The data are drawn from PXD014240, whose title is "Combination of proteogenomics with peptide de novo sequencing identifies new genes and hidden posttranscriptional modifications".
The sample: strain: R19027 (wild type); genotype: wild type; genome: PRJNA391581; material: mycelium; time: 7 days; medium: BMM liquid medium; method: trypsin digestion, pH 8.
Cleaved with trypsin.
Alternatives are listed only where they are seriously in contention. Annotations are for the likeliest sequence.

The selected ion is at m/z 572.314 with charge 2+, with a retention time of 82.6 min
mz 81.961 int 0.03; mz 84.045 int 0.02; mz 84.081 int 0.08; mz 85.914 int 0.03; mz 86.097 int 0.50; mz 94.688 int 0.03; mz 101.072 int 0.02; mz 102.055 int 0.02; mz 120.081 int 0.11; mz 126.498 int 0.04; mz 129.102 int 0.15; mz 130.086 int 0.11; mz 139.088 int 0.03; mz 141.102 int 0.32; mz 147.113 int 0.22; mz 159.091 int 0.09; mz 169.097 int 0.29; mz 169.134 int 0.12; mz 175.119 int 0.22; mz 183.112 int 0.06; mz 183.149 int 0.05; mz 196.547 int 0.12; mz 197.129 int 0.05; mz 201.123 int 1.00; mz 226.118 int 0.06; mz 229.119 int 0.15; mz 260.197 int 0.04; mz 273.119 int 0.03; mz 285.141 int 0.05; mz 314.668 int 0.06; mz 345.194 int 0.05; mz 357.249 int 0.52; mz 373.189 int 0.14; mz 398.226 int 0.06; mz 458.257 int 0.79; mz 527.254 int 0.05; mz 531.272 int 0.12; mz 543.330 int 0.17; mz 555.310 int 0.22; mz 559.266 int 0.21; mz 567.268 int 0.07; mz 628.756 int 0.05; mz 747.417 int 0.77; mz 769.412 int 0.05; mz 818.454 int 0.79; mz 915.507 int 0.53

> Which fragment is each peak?
147.113,y1
260.197,y2
357.249,y3
543.330,y4
747.417,y6
818.454,y7
915.507,y8
458.257,y8²⁺
229.119,b2
129.102,y1-H2O
130.086,y1-NH3
201.123,a2
141.102,internal-PA-CO
169.097,internal-PA
226.118,internal-PAG
373.189,internal-PAGF
559.266,internal-PAGFW
84.081,immonium K-NH3
86.097,immonium L/I
120.081,immonium F
159.091,immonium W

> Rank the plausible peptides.
DLPAGFWPLK (firm, 99%)

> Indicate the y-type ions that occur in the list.
y1, y2, y3, y4, y6, y7 and y8.

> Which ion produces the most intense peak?
Ion: a2. m/z: 201.123. Corresponds to the first 2 residues (DL), charge 1+, minus CO.

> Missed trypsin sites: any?
No missed cleavages.

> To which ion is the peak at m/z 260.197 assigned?
m/z 260.197, ion y2, the last 2 residues (LK), charge 1+.